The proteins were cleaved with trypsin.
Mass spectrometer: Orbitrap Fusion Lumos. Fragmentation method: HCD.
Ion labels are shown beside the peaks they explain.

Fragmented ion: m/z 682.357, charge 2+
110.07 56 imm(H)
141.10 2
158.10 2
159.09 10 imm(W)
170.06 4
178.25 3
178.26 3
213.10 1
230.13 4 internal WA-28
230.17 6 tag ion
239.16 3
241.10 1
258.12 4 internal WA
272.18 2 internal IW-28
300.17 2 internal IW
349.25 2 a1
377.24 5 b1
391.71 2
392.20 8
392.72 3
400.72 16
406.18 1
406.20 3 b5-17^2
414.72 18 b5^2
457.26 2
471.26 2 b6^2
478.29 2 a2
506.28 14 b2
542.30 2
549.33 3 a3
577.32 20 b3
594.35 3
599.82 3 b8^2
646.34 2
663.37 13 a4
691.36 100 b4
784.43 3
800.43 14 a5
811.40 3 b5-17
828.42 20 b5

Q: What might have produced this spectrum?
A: (tmt)-FEANHIWAF
Conf.: confident, 98%